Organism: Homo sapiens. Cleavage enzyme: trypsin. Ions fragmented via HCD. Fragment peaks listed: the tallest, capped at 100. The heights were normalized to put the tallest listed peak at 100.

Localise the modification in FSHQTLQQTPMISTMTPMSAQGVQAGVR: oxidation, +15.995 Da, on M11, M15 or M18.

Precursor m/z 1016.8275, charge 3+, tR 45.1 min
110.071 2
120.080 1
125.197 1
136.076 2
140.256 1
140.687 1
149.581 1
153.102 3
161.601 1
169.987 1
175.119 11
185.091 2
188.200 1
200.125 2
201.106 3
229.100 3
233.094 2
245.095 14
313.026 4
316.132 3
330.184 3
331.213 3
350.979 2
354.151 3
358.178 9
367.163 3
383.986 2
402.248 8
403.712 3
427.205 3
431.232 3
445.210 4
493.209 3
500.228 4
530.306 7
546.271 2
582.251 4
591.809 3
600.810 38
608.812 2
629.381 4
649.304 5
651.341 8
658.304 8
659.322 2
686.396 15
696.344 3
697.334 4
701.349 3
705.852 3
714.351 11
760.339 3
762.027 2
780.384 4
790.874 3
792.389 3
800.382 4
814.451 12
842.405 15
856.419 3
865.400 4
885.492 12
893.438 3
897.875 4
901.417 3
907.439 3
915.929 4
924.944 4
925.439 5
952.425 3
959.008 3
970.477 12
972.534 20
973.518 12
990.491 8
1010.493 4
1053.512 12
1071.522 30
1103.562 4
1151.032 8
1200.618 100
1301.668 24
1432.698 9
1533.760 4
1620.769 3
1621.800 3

M11 is the site: FSHQTLQQTPM(ox)ISTMTPMSAQGVQAGVR. Localization to M11 is in line with b11++ at 658.304, y14 at 1432.698 and y15 at 1533.760; localization to M15 is not. The signal assigned to y12++ at 600.810, y12 at 1200.618 and y13 at 1301.668 is compatible with M11 and not with M18.

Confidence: confident
Peaks accounted for: {"immonium H": 110.071, "immonium F": 120.080, "y1": 175.119, "PM-CO internal": 201.106, "PM internal": 229.100, "TM internal": 233.094, "PM(ox) internal": 245.095, "PMS internal": 316.132, "y3": 331.213, "b3-H2O": 354.151, "PM(ox)I internal": 358.178, "y4": 402.248, "PM(ox)IS internal": 445.210, "b4": 500.228, "y5": 530.306, "y12-H2O++": 591.809, "y12++": 600.810, "y6": 629.381, "b11-H2O++": 649.304, "y13++": 651.341, "b11++": 658.304, "y7": 686.396, "b6-H2O": 696.344, "b6-NH3": 697.334, "b12-H2O++": 705.852, "b6": 714.351, "b14-NH3++": 800.382, "y8": 814.451, "b7": 842.405, "b15-H2O++": 865.400, "y9": 885.492, "b16-H2O++": 915.929, "b16++": 924.944, "b16++ isotope": 925.439, "b8": 970.477, "y10": 972.534, "b9-H2O": 1053.512, "b9": 1071.522, "y11": 1103.562, "y12": 1200.618, "y13": 1301.668, "y14": 1432.698, "y15": 1533.760, "y16": 1620.769}